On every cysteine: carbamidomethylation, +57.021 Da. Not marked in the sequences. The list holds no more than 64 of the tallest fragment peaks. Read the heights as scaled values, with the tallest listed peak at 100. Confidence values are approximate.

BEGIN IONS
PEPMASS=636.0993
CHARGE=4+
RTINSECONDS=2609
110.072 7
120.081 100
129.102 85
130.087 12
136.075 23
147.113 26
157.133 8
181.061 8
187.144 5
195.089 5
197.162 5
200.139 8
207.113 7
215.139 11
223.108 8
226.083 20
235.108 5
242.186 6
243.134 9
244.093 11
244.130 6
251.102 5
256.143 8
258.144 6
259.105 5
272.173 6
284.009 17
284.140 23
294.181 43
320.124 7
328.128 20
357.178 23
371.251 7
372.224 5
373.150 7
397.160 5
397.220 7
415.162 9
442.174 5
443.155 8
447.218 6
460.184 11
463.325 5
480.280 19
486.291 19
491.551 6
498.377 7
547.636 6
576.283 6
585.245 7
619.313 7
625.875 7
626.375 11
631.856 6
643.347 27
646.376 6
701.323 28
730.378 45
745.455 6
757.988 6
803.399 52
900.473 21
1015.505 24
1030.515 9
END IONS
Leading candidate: KLKKDKALMGHFQDGLSYSVFK with an M+1 precursor
Confidence: very likely
Intensity explained: 59% | Cleavages seen: 11 of 21 | Precursor neutral mass: 2540.368 Da (M+1 peak) | Residues whose order the peaks leave open: K1-L2, D5-K6, A7-H11, F12-Q13, G15-L16, S19-V20
Interpreted peaks: imm(H) at 110.072, imm(F) at 120.081, y1-H2O at 129.102, y1-NH3 at 130.087, imm(Y) at 136.075, y1 at 147.113, internal GH at 195.089, internal KA at 200.139, internal SY-CO at 223.108, b2 at 242.186, internal QD at 244.093, internal KD at 244.130, internal SY at 251.102, internal GLS at 258.144, y2 at 294.181, y6-NH3²⁺ at 357.178, b6²⁺ at 371.251, internal KKD at 372.224, y4 at 480.280, b4 at 498.377, b14³⁺ at 547.636, b11²⁺ at 625.875, b11²⁺ isotope at 626.375, y5 at 643.347, y6 at 730.378, y8 at 900.473, y9 at 1015.505

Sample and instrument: The sample under study is from Homo sapiens. Proteolysis was carried out with trypsin. The fragmentation method was HCD.